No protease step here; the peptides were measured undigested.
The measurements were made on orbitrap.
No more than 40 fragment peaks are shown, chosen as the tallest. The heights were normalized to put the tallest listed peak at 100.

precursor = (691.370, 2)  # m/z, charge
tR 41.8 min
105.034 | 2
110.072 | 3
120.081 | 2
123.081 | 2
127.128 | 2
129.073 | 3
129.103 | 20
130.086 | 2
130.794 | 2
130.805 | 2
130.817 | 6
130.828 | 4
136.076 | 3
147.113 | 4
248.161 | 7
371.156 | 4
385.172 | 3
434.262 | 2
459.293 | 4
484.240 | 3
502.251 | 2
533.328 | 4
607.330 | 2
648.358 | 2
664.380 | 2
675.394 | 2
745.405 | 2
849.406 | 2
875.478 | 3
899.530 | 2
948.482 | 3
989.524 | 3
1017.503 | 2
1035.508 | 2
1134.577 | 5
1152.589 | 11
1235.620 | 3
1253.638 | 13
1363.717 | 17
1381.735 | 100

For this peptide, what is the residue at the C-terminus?
Lysine, written K.

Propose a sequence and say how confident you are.
KTYNNLDVSVTK
Posterior probability: 99%

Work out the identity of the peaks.
- 1381.735: p
- 129.103: y1-H2O
- 1253.638: y11
- 1152.589: y10
- 248.161: y2
- 1134.577: b10
- 533.328: y5
- 147.113: y1
- 989.524: y9
- 136.076: imm Y
- 875.478: y8
- 1235.620: b11
- 948.482: b8
- 434.262: y4
- 1035.508: b9
- 648.358: y6
- 130.086: y1-NH3
- 849.406: b7
- 1017.503: b9-H2O

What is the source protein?
5'-AMP-activated protein kinase subunit gamma-1 (PRKAG1, P54619), residues 253 to 264.

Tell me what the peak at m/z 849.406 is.
m/z 849.406 is labelled b7, which refers to the first 7 residues (KTYNNLD), charge 1+.

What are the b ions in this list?
b7, b8, b9, b10 and b11.